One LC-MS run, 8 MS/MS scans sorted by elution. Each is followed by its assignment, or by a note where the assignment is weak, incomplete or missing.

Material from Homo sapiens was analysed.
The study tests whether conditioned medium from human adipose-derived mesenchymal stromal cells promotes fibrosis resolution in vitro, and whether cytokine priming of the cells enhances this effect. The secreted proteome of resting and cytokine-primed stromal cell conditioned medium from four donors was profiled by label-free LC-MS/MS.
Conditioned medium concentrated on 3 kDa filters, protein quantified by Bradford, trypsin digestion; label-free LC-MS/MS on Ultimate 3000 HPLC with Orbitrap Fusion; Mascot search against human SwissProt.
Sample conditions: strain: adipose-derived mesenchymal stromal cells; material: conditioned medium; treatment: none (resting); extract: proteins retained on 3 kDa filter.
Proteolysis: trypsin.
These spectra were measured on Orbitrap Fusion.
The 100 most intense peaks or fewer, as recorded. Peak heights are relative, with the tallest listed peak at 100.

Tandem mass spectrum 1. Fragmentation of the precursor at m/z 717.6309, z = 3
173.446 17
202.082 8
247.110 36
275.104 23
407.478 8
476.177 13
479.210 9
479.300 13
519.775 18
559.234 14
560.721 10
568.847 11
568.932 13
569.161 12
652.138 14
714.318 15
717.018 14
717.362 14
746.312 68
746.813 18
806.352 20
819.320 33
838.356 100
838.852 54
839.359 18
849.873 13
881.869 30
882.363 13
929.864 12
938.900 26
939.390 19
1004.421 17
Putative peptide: LC(+58.01)NSPSPQM(+15.99)N(+0.98)GKPC(+58.01)EGEAR - 0.85
Mods: carboxymethylation on C2, oxidation on M9, deamidation on N10 and carboxymethylation on C14
Calculated monoisotopic mass: 2149.8715 Da
Precursor mass error: -0.3 ppm
Protein: Thrombospondin-1 (THBS1, P07996)
Protein positions: 461-479
Identified fragments: y15²⁺ (838.356); y13²⁺ (746.312); y15²⁺+i (838.852); a2 (247.110); y7 (819.320); y16²⁺ (881.869); y17²⁺ (938.900); b2 (275.104); y15-CH4SO²⁺ (806.352); y13²⁺+i (746.813); y15²⁺+2i (839.359); y16²⁺+i (882.363); y16-CH4SO²⁺ (849.873); b4 (476.177); int(NS) (202.082)

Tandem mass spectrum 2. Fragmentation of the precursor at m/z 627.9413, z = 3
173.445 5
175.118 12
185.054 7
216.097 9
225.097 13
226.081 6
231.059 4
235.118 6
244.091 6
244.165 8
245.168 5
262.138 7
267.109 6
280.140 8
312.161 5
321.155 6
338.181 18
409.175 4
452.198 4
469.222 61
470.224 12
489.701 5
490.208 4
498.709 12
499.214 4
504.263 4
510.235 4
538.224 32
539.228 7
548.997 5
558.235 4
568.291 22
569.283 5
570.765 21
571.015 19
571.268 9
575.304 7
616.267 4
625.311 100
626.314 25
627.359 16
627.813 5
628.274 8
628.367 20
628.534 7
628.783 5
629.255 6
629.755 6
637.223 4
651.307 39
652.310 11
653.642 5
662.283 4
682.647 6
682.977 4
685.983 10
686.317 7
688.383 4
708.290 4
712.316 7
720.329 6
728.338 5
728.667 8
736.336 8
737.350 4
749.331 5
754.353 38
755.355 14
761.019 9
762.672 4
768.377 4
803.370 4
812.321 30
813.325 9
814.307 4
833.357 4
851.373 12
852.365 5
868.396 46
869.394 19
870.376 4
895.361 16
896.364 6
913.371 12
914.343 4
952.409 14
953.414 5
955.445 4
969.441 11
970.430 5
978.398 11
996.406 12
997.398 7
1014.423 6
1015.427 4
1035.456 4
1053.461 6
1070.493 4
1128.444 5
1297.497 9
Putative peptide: AAHEEIC(+58.01)TTNEGVMYR - 0.99
Mods: carboxymethylation on C7
Calculated monoisotopic mass: 1880.8033 Da
Precursor mass error: -0.7 ppm
Protein: Fibronectin (FN1, P02751)
Protein positions: 464-479
Identified fragments: y5 (625.311); y3 (469.222); y7 (868.396); b6 (651.307); y6 (754.353); b5 (538.224); b7 (812.321); y5+i (626.314); y4 (568.291); y7+i (869.394); y2 (338.181); b8-H2O (895.361); y6+i (755.355); y8-NH3 (952.409); y7-NH3 (851.373); y3+i (470.224); y1 (175.118); b9-H2O²⁺ (498.709); b8 (913.371); b9-H2O (996.406); b6+i (652.310); y8 (969.441); int(TN) (216.097); b7+i (813.325); b12-NH3 (1297.497); b3 (280.140); y6-H2O (736.336); b5+i (539.228); int(NE-H2O) (226.081); b9 (1014.423); y9-NH3 (1053.461); b8-H2O+i (896.364); int(HE) (267.109); y3²⁺ (235.118); int(NE) (244.091); y2-NH3 (321.155); y8-NH3+i (953.414); y9 (1070.493); y14²⁺ (870.376); b9+i (1015.427); b9-H2O²⁺+i (499.214); y3-NH3 (452.198)

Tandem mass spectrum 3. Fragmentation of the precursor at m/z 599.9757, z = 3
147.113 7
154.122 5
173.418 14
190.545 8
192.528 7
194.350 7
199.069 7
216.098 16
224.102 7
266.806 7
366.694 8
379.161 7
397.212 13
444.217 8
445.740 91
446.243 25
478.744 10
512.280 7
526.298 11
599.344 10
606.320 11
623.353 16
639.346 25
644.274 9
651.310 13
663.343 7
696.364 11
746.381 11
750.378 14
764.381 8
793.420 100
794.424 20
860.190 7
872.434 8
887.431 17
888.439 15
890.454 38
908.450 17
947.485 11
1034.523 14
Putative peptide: TGPPGPSGISGPP(+15.99)GPPGPAGK - 0.15 / TGPPGPSGISGPPGP(+15.99)PGPAGK - 0.10 / TGPPGPSGISGPPGPP(+15.99)GPAGK - 0.10
Identified fragments (best match): y9 (793.420); y10²⁺ (445.740); y10²⁺+i (446.243); y9+i (794.424); b11 (908.450); y7 (623.353); y12 (1034.523); b8 (651.310); y9²⁺ (397.212); y11 (947.485); b9-H2O (746.381); y6 (526.298); y7-NH3 (606.320); y8-NH3 (663.343); y1 (147.113)

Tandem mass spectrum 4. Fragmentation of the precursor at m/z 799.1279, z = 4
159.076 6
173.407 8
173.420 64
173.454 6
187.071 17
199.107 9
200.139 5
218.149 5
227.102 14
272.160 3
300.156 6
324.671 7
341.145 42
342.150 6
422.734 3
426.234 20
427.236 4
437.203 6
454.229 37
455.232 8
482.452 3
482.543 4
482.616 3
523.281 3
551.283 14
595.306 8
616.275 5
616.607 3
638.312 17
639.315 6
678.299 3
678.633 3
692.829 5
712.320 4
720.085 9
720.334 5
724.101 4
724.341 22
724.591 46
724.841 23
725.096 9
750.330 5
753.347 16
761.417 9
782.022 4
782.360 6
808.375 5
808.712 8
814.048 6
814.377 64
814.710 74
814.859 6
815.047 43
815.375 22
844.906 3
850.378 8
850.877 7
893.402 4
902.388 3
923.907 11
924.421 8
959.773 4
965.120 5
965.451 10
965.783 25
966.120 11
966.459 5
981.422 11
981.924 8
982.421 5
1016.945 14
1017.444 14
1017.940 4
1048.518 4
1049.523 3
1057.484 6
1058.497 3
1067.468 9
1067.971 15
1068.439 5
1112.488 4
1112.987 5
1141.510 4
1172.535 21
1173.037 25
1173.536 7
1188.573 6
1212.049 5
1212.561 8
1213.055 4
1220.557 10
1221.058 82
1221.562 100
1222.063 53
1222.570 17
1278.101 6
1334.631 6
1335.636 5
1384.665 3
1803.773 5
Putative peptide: DAIPENLPPLTADFAEDKDVC(+58.01)KN(+0.98)YQEAK - 0.98
Mods: carboxymethylation on C21 and deamidation on N23
Calculated monoisotopic mass: 3192.4809 Da
Precursor mass error: +0.5 ppm
Protein: Albumin (ALB, P02769)
Protein positions: 319-346
Identified fragments: b22²⁺+i (1221.562); b22²⁺ (1221.058); b22³⁺+i (814.710); b22³⁺ (814.377); b22²⁺+2i (1222.063); y25⁴⁺+i (724.591); b22³⁺+2i (815.047); int(PEN) (341.145); int(IPEN) (454.229); y20²⁺+i (1173.037); y25³⁺+i (965.783); y25⁴⁺+2i (724.841); y25⁴⁺ (724.341); b22³⁺+3i (815.375); y20²⁺ (1172.535); b22²⁺+3i (1222.570); b2 (187.071); y5 (638.312); y6 (753.347); y18²⁺+i (1067.971); y17²⁺+i (1017.444); int(PENLP) (551.283); y17²⁺ (1016.945); y25³⁺+2i (966.120); y15²⁺ (923.907); y16²⁺ (981.422); y25³⁺ (965.451); y25⁴⁺+3i (725.096); y18²⁺ (1067.468); int(PPLTAD) (595.306); y16²⁺+i (981.924); int(IPEN)+i (455.232); y14²⁺ (850.378); y21-H2O²⁺+i (1212.561); y20²⁺+2i (1173.536); y14²⁺+i (850.877); b3 (300.156); y5+i (639.315); y13²⁺ (814.859); y20³⁺+i (782.360); int(PEN)+i (342.150); y23²⁺ (1334.631); a2 (159.076); y25³⁺+3i (966.459); y21-H2O²⁺ (1212.049); y2-H2O (200.139); y2 (218.149); y16²⁺+2i (982.421); y15³⁺ (616.275); y12²⁺ (750.330); y11²⁺ (692.829); y21-H2O²⁺+2i (1213.055); y9 (1141.510); y17²⁺+2i (1017.940); y20³⁺ (782.022); a3 (272.160); y17³⁺+i (678.633); y17³⁺ (678.299); y15³⁺+i (616.607)

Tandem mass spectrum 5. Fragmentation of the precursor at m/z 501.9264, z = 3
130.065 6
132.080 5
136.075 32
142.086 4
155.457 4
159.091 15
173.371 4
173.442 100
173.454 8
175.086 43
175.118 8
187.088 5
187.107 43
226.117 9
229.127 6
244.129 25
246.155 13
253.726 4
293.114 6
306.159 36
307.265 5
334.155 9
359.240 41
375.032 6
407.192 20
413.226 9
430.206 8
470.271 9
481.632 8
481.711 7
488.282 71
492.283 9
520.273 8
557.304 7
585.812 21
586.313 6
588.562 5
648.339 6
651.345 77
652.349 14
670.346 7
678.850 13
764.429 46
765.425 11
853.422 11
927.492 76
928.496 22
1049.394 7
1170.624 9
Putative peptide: FWGK(+58.01)YLYEIAR - 0.75
Identified fragments: y5 (651.345); y7 (927.492); y4 (488.282); y6 (764.429); y3 (359.240); a2 (306.159); immonium Y (136.075); int(GK(+58.01)) (244.129); y7+i (928.496); y9²⁺ (585.812); int(GK(+58.01)Y) (407.192); immonium W (159.091); y5+i (652.349); y10²⁺ (678.850); y2 (246.155); b6 (853.422); b2 (334.155); y4-H2O (470.271); y9 (1170.624); int(WGK(+58.01)) (430.206); int(GK(+58.01)YL) (520.273); y1 (175.118); y8²⁺ (557.304); y2-NH3 (229.127); int(YE) (293.114); y9²⁺+i (586.313)

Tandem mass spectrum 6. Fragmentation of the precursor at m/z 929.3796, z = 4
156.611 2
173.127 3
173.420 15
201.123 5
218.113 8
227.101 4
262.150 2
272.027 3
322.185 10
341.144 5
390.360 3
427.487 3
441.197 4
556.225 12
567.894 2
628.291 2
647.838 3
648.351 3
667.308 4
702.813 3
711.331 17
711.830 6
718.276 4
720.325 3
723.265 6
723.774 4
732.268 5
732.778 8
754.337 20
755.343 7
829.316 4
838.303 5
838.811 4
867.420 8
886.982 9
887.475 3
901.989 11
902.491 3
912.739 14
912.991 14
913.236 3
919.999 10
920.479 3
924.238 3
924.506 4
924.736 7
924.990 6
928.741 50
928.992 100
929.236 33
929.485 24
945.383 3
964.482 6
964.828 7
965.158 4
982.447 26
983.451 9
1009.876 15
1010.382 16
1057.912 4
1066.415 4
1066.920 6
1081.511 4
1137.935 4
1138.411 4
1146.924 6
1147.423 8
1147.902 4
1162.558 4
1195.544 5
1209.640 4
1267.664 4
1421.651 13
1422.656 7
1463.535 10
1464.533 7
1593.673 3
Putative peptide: GDAC(+58.01)KDDFDHDSVPDIDDIC(+58.01)PENVDISETDFR as its M+1 isotope - 0.90
Mods: carboxymethylation on C4 and carboxymethylation on C20
Calculated monoisotopic mass: 3712.4941 Da
Protein: Thrombospondin-1 (THBS1, P07996)
Protein positions: 927-958
Identified fragments: y8 (982.447); y6 (754.337); y12²⁺ (711.331); b18²⁺+i (1010.382); b18²⁺ (1009.876); y12 (1421.651); int(PDIDD) (556.225); y2 (322.185); b13 (1463.535); y8+i (983.451); b20²⁺+i (1147.423); y7 (867.420); b13+i (1464.533); y6+i (755.343); y12+i (1422.656); y12²⁺+i (711.830); b13-H2O²⁺ (723.265); b19²⁺+i (1066.920); b20²⁺ (1146.924); b13²⁺ (732.268); y10 (1195.544); int(PEN) (341.144); int(IS) (201.123); b15²⁺ (838.303); int(PE) (227.101); b20-H2O²⁺ (1137.935); b15-H2O²⁺ (829.316); b15²⁺+i (838.811); int(PDID) (441.197); b20-NH3²⁺ (1138.411); y5 (667.308); b19-NH3²⁺ (1057.912); y9 (1081.511); b19²⁺ (1066.415); y12-NH3²⁺ (702.813); int(IS-CO) (173.127)

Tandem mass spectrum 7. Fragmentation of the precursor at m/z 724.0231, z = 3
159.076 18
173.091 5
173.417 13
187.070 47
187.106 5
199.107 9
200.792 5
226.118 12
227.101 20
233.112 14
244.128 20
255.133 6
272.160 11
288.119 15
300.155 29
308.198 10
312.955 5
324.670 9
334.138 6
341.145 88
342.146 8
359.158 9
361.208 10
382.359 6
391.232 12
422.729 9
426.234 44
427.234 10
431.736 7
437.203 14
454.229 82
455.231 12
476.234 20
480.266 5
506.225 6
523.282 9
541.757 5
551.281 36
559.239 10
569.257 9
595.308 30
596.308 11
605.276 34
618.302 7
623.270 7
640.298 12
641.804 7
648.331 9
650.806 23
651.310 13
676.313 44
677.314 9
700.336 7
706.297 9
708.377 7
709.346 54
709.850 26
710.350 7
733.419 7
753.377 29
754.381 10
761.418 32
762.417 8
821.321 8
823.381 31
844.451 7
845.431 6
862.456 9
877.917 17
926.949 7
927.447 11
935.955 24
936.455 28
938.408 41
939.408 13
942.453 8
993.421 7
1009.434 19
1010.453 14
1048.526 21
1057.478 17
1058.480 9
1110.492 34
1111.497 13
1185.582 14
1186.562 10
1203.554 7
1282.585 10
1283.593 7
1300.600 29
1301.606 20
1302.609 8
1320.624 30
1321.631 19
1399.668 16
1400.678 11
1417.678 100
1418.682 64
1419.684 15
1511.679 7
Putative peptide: DAIPENLPPLTADFAEDKDV - 0.99
Mods: none
Calculated monoisotopic mass: 2169.0477 Da
Precursor mass error: -0.1 ppm
Protein: Albumin (ALB, P02769)
Protein positions: 319-338
Identified fragments: y13 (1417.678); int(PEN) (341.145); int(IPEN) (454.229); y13+i (1418.682); y13²⁺ (709.346); b2 (187.070); y6 (676.313); y8 (938.408); int(PENLP) (551.281); y5 (605.276); y10 (1110.492); y7 (823.381); int(PPLTAD) (595.308); y12 (1320.624); b7 (753.377); b3 (300.155); y17²⁺+i (936.455); y13²⁺+i (709.850); y17²⁺ (935.955); int(DK) (244.128); y4 (476.234); int(PE) (227.101); y12+i (1321.631); a2 (159.076); y13-H2O (1399.668); int(TAD) (288.119); y13+2i (1419.684); y2 (233.112); y10+i (1111.497); y8+i (939.408); int(IPEN)+i (455.231); b6 (640.298); a3 (272.160); int(PPLTAD)+i (596.308); y13-H2O+i (1400.678); y17-NH3²⁺ (927.447); int(LPP) (308.198); b7+i (754.381); y3 (361.208); int(PENLPP) (648.331); int(DKD) (359.158); int(PE-CO) (199.107); y6+i (677.314); int(PEN)+i (342.146); y13²⁺+2i (710.350); y17-H2O²⁺ (926.949); b6-NH3 (623.270); y13-H2O²⁺ (700.336); int(ADF) (334.138); int(TA) (173.091)

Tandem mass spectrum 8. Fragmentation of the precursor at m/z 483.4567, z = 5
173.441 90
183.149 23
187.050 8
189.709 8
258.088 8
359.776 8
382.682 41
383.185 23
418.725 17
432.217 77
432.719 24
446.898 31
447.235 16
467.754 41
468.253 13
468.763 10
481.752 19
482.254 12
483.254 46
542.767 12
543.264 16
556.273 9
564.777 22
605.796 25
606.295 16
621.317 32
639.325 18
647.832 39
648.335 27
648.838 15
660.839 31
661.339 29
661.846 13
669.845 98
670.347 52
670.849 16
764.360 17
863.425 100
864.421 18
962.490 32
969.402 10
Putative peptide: VPTAHLEDVLPLAEDITTILSK + a calcium ion in place of two protons (+37.947 Da) (site open) - 0.40
Identified fragments: b8 (863.425); y12²⁺ (669.845); b8²⁺ (432.217); y12²⁺+i (670.347); y11²⁺ (621.317); b9 (962.490); y12-H2O²⁺ (660.839); y12-H2O²⁺+i (661.339); b8²⁺+i (432.719); y10²⁺ (564.777); b9²⁺ (481.752); b8+i (864.421); y12²⁺+2i (670.849); y12-H2O²⁺+2i (661.846); b9²⁺+i (482.254)